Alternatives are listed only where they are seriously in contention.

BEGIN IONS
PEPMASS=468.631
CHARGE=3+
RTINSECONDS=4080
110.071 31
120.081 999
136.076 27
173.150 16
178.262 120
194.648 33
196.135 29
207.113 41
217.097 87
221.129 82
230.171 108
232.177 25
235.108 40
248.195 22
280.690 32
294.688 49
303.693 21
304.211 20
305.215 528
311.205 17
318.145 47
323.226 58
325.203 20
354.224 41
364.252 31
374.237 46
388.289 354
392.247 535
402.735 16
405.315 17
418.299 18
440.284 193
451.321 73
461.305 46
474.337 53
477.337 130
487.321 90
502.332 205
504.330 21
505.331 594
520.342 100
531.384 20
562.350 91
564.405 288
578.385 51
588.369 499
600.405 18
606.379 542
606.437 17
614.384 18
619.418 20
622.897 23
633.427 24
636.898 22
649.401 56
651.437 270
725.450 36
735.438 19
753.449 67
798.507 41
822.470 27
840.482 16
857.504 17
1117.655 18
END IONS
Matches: {"(tmtpro)-SITFSK(tmtpro)L": "secure"}
PTMs: a TMTpro tag on the N-terminus and a TMTpro tag on K6; Share of listed intensity explained: 73%; Cleavages seen: 6 of 6; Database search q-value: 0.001; Protein: Delta(3,5)-Delta(2,4)-dienoyl-CoA isomerase, mitochondrial (Ech1, O35459); Residues: 321-327; Taxon: Mus musculus; Measured neutral mass: 1402.871 Da
Ion assignments:
564.41  y2 +K(tmtpro)L
651.44  y3 +S
798.51  y4 +F
392.25  b1 +(tmtpro)-S
505.33  b2 +I
606.38  b3 +T
753.45  b4 +F
840.48  b5 +S
636.90  b6^2+ +K(tmtpro)
633.43  y3-H2O
487.32  b2-H2O
588.37  b3-H2O
735.44  b4-H2O
822.47  b5-H2O
364.25  a1
477.34  a2
578.39  a3
725.45  a4
207.11  internal FS-CO
217.10  internal FS-H2O
235.11  internal FS
502.33  internal SK(tmtpro)-H2O
520.34  internal SK(tmtpro)
120.08  imm(F)
305.22  cleaved tag

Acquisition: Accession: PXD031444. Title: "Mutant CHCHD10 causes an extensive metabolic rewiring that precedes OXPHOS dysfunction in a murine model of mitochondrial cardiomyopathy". Sample: Mus musculus. Sample conditions: material: heart. The sample was digested using trypsin. Recorded with HCD fragmentation (instrument: Orbitrap Fusion Lumos).